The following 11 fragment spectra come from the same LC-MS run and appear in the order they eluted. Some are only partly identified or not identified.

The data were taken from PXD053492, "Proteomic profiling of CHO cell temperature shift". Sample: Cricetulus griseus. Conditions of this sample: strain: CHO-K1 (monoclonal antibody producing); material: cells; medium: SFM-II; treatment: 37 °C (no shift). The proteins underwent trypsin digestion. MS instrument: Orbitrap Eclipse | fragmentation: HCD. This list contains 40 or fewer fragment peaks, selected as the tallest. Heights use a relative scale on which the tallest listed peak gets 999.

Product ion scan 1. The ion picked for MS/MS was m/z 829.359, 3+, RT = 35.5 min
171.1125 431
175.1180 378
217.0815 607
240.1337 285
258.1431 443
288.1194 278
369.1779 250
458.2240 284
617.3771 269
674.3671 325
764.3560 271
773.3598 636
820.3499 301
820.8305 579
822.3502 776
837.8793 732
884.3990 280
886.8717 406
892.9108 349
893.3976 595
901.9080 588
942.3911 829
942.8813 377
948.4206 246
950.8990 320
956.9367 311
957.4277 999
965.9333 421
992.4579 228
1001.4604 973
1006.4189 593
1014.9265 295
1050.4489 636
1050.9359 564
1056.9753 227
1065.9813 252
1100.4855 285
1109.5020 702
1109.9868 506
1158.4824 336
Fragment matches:
ion	m/z
y1	175.1180
y5	617.3771
y15++	822.3502
y16++	886.8717
y17++	950.8990
y18++	1014.9265
y19++	1050.4489
y21++	1158.4824
b2	171.1125
b3	258.1431
b5	458.2240
b11	1100.4855
y15-H3PO4++	773.3598
y16-H3PO4++	837.8793
y17-H3PO4++	901.9080
y17-NH3++	942.3911
y18-H3PO4++	965.9333
y18-NH3++	1006.4189
y19-H3PO4++	1001.4604
y20-H3PO4++	1065.9813
y21-H3PO4++	1109.5020
b3-H2O	240.1337
b4-H2O	369.1779
SE internal	217.0815
SEA internal	288.1194
Shortlist:
- GLSEAQQEGEAEEGATS(+79.97)DGEKKR (prob. 0.70)
- GLSEAQQEGEAEEGAT(+79.97)SDGEKKR (prob. 0.15)
The fragments leave the site open.

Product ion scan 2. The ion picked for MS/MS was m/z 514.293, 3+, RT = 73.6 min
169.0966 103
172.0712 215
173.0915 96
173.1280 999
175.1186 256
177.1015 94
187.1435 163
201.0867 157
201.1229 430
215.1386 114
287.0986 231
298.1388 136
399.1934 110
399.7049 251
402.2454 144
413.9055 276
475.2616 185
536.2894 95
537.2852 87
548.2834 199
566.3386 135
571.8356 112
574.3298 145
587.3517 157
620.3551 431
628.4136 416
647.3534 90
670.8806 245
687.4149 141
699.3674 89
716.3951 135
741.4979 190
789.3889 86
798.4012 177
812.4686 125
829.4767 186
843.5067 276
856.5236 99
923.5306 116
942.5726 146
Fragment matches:
ion	m/z
y1	175.1186
y4	475.2616
y5	574.3298
y6	687.4149
y8	843.5067
y9	942.5726
y12++	620.3551
y12+++	413.9055
y13++	670.8806
b2	201.1229
a2	173.1280
PA internal	169.0966
AE-CO internal	173.0915
IT-CO internal	187.1435
AE internal	201.0867
IT internal	215.1386
PAE internal	298.1388
Shortlist:
- SITPAEVGVLVGKDR (prob. 0.99)
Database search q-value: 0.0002 | Protein: Profilin (Pfn1, A0A3L7GNI5)

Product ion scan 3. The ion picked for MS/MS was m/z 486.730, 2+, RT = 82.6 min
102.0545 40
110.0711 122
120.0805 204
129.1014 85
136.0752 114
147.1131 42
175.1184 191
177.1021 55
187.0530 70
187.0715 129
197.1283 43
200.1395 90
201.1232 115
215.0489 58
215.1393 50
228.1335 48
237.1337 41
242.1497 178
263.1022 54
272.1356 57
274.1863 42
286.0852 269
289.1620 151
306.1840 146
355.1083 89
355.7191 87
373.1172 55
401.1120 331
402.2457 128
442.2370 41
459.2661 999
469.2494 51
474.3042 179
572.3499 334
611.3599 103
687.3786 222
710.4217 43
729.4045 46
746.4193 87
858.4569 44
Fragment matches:
ion	m/z
y1	175.1184
y2	289.1620
y3	402.2457
y4	459.2661
y5	572.3499
y6	687.3786
b2	215.0489
b3	286.0852
b4	401.1120
y2-NH3	272.1356
y4-NH3	442.2370
a2	187.0530
a4	373.1172
AD internal	187.0715
LN-CO internal	200.1395
LN internal	228.1335
Shortlist:
- C(+39.99)AADLGLNR (prob. 0.75)

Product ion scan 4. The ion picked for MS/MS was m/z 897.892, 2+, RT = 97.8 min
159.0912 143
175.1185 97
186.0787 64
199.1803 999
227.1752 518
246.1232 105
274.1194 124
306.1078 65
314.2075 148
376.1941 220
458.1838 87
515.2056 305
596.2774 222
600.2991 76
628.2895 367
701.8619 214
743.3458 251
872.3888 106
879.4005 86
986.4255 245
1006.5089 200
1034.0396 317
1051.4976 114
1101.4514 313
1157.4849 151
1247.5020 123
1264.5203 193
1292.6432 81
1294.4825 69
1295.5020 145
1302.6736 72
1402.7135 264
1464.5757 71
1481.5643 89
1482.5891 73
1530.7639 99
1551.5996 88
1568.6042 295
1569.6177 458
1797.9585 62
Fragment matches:
ion	m/z
y1	175.1185
y3	376.1941
y10	1295.5020
y12	1568.6042
b2	227.1752
b3	314.2075
y11-NH3	1464.5757
y12-NH3	1551.5996
a2	199.1803
imm. W	159.0912
y12 isotope	1569.6177
Shortlist:
- LISWYDN(+0.98)EFSYSNR (prob. 0.35)

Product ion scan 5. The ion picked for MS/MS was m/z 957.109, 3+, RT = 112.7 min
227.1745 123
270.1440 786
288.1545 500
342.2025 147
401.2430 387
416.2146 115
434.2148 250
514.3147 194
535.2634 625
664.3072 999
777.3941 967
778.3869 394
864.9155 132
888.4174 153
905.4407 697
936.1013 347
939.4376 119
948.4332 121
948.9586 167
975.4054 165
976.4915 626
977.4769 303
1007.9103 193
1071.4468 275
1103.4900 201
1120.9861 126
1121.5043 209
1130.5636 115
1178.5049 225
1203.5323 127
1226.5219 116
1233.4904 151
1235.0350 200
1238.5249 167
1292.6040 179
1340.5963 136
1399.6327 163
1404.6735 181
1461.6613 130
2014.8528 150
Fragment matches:
ion	m/z
y3	434.2148
y4	535.2634
y5	664.3072
y6	777.3941
y7	905.4407
y8	976.4915
y17++	1071.4468
y18++	1120.9861
y19++	1178.5049
y20++	1235.0350
b3	288.1545
b4	401.2430
b5	514.3147
y7-NH3	888.4174
y20-NH3++	1226.5219
b3-H2O	270.1440
b15-H2O++	864.9155
IL internal	227.1745
LLD internal	342.2025
Shortlist:
- SSILLDVKPW(+31.99)DDETDM(+15.99)AQLETC(+57.02)VR (prob. 0.35)

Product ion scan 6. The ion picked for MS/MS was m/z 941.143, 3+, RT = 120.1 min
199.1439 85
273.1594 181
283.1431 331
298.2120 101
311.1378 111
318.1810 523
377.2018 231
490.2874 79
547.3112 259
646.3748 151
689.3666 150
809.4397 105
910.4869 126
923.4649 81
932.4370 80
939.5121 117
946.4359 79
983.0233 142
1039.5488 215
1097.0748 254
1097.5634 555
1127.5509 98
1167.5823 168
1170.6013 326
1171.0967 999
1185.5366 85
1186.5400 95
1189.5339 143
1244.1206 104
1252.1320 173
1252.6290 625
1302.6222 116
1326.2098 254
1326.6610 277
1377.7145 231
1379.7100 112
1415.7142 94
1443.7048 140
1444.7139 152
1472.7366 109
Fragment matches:
ion	m/z
y3	377.2018
y4	490.2874
y5	547.3112
y6	646.3748
y7	809.4397
y8	910.4869
y10	1167.5823
y12	1377.7145
y12++	689.3666
y18++	1039.5488
y19++	1097.0748
y20++	1170.6013
y21++	1252.1320
b3	318.1810
b12	1443.7048
a12	1415.7142
y20++ isotope	1171.0967
y21++ isotope	1252.6290
b12 isotope	1444.7139
Shortlist:
- GLFYFDNSFRPVPLEQTYVGITEK picked at isotope +1 (prob. 0.90)

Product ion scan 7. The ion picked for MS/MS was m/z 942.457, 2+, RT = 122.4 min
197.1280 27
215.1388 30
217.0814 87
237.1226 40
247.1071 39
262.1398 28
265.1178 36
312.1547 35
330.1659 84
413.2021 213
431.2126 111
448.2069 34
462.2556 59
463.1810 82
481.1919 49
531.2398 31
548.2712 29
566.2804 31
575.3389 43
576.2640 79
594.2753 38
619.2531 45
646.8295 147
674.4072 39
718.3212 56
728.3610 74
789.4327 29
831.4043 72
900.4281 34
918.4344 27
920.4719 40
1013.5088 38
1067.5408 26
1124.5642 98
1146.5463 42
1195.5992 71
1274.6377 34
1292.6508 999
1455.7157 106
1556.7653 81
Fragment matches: none
Shortlist: no peptide assigned

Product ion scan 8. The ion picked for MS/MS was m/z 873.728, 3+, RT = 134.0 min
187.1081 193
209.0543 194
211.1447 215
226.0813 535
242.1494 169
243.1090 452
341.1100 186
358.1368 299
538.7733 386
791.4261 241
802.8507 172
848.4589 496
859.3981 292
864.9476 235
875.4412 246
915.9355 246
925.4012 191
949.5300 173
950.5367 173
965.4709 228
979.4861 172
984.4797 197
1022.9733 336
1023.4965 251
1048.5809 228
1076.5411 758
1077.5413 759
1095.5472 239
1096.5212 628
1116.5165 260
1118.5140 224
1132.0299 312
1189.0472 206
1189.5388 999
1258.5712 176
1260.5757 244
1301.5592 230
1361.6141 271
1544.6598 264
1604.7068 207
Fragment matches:
ion	m/z
y7	791.4261
y8	848.4589
y9	979.4861
y10	1076.5411
y10++	538.7733
y22++	1189.0472
b2	243.1090
b3	358.1368
y12-H2O	1260.5757
b2-NH3	226.0813
b3-NH3	341.1100
y10 isotope	1077.5413
Shortlist:
- NQDAFDVIITDSSDPMGPAESLFK + a sodium ion in place of a proton (+21.982 Da) (site open) (prob. 0.40)

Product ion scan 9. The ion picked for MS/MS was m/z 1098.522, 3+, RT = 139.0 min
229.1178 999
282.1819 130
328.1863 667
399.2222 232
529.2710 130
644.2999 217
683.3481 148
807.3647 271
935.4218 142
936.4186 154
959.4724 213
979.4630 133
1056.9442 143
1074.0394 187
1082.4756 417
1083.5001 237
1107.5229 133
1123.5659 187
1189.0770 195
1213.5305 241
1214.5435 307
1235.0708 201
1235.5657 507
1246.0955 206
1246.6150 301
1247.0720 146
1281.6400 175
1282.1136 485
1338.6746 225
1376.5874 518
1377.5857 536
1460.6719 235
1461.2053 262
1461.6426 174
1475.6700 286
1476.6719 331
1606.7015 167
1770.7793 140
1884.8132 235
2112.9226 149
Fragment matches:
ion	m/z
y5	529.2710
y6	644.2999
y7	807.3647
y8	935.4218
y10	1213.5305
y11	1376.5874
y12	1475.6700
b3	328.1863
DIVA internal	399.2222
y8 isotope	936.4186
y10 isotope	1214.5435
y11 isotope	1377.5857
y12 isotope	1476.6719
Shortlist:
- VDIVAINDP(+15.99)FIDLNYVVYMFQYDSTHGK picked at isotope +1 (prob. 0.90)

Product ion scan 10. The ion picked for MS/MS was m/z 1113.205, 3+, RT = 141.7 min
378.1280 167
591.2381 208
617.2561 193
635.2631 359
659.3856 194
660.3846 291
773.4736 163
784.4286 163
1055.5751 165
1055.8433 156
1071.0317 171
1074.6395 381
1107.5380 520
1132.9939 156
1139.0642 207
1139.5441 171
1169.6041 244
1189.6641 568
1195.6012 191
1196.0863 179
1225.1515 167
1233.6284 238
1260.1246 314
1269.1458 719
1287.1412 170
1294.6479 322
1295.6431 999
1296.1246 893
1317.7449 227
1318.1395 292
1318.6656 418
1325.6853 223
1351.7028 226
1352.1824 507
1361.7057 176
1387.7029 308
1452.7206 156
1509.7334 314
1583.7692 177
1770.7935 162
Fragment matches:
ion	m/z
y5	660.3846
y6	773.4736
y9	1074.6395
y10	1189.6641
y11	1317.7449
y11++	659.3856
y13++	784.4286
y19++	1139.0642
y20++	1195.6012
y21++	1260.1246
y22++	1295.6431
y23++	1352.1824
y24++	1387.7029
y26++	1509.7334
y27+++	1055.8433
b6	635.2631
b16	1770.7935
y22-NH3++	1287.1412
b6-H2O	617.2561
prec-NH3+++	1107.5380
Shortlist:
- TAFDEAIAELDTLNEDSYKDSTLIMQLLR + a sodium ion in place of a proton (+21.982 Da) (site open) (prob. 0.40)

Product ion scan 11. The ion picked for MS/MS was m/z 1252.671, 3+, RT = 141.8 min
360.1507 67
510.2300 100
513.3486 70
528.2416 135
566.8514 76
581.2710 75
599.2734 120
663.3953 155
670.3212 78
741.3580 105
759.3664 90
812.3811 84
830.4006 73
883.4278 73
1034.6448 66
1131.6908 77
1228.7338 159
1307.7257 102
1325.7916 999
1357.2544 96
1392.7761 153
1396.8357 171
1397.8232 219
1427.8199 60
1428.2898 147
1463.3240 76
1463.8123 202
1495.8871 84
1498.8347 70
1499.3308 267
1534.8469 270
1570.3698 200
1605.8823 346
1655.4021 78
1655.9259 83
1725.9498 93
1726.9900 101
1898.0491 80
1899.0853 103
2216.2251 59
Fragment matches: none
Shortlist: no confident match